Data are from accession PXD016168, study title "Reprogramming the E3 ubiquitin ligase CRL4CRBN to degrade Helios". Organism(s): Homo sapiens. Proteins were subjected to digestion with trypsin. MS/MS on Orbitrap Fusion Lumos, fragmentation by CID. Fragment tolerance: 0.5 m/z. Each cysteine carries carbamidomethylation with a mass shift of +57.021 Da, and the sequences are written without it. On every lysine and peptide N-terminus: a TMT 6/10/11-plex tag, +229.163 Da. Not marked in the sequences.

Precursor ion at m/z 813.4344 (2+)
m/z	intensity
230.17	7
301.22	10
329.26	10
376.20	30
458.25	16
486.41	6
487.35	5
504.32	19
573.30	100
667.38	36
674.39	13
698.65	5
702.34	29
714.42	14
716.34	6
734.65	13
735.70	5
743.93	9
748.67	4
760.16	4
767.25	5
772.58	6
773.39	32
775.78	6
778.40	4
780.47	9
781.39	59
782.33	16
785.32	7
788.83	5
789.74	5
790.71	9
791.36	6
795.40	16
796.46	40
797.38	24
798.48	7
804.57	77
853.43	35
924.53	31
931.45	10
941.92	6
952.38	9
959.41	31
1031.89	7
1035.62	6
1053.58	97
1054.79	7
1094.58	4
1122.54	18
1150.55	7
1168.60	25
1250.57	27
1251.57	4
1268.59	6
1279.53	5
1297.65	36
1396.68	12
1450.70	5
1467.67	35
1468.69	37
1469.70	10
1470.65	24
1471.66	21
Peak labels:
573.30: b3
1053.58: y6
804.57: prec-H2O^2+
1297.65: y8
667.38: y3
853.43: y4
773.39: b5
924.53: y5
959.41: b6
376.20: y1
702.34: b4
1250.57: b8
1168.60: y7
504.32: y2
1122.54: b7
458.25: b2
674.39: a4
329.26: b1
301.22: a1
931.45: a6
1150.55: y7-H2O
486.41: y2-H2O
1035.62: y6-H2O
1279.53: y8-H2O
1094.58: a7
1251.57: b8 isotope
Best match: VEDEAWYQK
Estimated confidence: confident, 99%
Modifications: only the fixed ones
Molecular formula: C69[13C]8H114N14[15N]2O22
Mass error: +2.4 ppm
Bond coverage: 8 of 8
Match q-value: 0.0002
Taxon: Homo sapiens
Order taken from the database: none